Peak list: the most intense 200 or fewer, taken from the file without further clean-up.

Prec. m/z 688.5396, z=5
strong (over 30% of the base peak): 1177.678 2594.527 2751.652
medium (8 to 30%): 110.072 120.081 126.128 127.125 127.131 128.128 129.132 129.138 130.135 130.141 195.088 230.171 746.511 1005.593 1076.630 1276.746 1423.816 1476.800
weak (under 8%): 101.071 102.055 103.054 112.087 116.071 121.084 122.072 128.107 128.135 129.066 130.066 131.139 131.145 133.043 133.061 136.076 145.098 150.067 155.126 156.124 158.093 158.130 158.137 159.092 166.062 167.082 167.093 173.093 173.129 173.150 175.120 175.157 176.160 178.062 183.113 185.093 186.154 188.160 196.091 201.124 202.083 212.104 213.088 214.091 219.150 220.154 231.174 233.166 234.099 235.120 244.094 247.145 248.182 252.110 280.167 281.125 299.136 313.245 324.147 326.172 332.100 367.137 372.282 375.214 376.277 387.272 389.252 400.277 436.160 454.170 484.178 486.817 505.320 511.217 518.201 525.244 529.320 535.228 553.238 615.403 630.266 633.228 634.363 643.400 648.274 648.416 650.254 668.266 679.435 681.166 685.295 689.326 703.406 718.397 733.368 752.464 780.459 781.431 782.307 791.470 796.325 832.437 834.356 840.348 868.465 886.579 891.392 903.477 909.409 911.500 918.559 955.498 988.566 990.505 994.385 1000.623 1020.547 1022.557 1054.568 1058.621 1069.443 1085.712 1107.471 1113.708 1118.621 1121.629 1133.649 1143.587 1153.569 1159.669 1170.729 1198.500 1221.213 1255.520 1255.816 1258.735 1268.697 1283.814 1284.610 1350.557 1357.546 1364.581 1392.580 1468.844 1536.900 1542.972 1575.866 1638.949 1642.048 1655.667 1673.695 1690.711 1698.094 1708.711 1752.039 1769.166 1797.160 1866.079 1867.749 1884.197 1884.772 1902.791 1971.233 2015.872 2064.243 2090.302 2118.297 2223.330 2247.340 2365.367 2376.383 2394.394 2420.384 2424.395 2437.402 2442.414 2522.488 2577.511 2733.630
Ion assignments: immonium Q = 101.071, immonium H = 110.072, immonium R-NH3 = 112.087, immonium F = 120.081, immonium F iso1 = 121.084, reporter = 126.128, reporter = 127.125, reporter = 127.131, reporter = 128.128, reporter = 128.135, reporter = 129.132, reporter = 129.138, reporter = 130.135, reporter = 130.141, reporter = 131.139, reporter = 131.145, immonium C(cam) = 133.043, y1-NH3 = 158.093, immonium W = 159.092, a2 = 167.093, y1 = 175.120, b2 = 195.088, b2 iso1 = 196.091, cleaved tag = 230.171, cleaved tag iso1 = 231.174, b3-H2O = 234.099, b3 = 252.110, internal PSN-H2O = 281.125, internal PSN = 299.136, internal PDL = 326.172, b4 = 367.137, y3 = 389.252, b5-H2O = 436.160, b5 = 454.170, internal C[+57.0215]WH = 484.178, internal PSNPD = 511.217, a6 = 525.244, b10(2+) = 535.228, b6 = 553.238, b7-H2O = 650.254, b7 = 668.266, y11-H2O(2+) = 703.406, y4 = 746.511, b8 = 796.325, b9-H2O = 891.392, b9 = 909.409, y6 = 918.559, y7-NH3 = 988.566, y7 = 1005.593, y8-H2O = 1058.621, b10 = 1069.443, y8 = 1076.630, y9-H2O = 1159.669, y9 = 1177.678, b11 = 1255.520, y10-H2O = 1258.735, y10 = 1276.746, a12 = 1364.581, b12 = 1392.580, y11 = 1423.816, y12 = 1536.900, b15-NH3 = 1673.695, b15 = 1690.711, b17-H2O = 1884.772, b17 = 1902.791, b18 = 2015.872
Peptide: GHGDSVDQLC[+57.0215]WHPSNPDLFVTASGDK[+229.1629]TIR, probability 99%
Modifications: carbamidomethylation on C10 and a TMT 6/10/11-plex tag on K26 | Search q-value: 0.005 | Source protein: THO complex subunit 3 (THOC3, Q96J01) | Location: 97-125 | Species: Homo sapiens | Observed mass: 3437.662 Da | Order not fixed by the main ion series: G1-H2, P13-N15, P16-D17, G24-D25, T27-I28

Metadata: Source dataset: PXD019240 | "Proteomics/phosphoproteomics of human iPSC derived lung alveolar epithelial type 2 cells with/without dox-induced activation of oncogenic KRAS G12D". In terms of species, the sample is from Homo sapiens. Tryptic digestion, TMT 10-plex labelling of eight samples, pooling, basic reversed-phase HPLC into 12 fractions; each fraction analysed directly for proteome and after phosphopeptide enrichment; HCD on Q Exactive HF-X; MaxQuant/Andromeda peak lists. Recorded for this sample: strain: iPSC line with NKX2-1 GFP and SFTPC tdTomato reporters; material: iPSC-derived alveolar epithelial type 2 cells; genotype: doxycycline-inducible KRAS G12D in AAVS1; extract: whole proteome; tmt mix: doxycycline vs vehicle. Cleaved with trypsin. Recorded on Q Exactive HF-X. Multiply charged fragments may be listed at their singly charged m/z, since the data were charge-deconvoluted.